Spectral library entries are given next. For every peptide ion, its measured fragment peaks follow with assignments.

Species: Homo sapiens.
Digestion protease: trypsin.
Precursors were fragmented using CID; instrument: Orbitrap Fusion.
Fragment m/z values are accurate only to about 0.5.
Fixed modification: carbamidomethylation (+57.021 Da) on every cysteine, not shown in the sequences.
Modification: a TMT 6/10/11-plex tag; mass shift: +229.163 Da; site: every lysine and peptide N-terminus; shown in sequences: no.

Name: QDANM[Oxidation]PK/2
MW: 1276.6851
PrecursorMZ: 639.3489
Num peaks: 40
230.20 29
376.37 16 y1
432.27 16
473.35 87 y2 or b2
483.93 41
518.13 18
518.94 23
531.32 29
574.86 100
576.25 32
604.52 17
606.26 22
607.17 33
607.86 86
615.24 18
617.27 17
618.32 58
620.24 62 y3
621.41 60
622.80 24
623.91 18
627.55 78
630.13 47 precursor-H2O 2+
630.93 36
632.33 29
646.20 30
658.41 55 b4
663.24 18
693.32 23
747.25 23
750.27 54
787.11 18
788.23 19
806.23 48
949.24 17
1048.21 16
1120.24 40
1121.28 32
1122.26 23
1123.19 30
Estimated probability: 0.85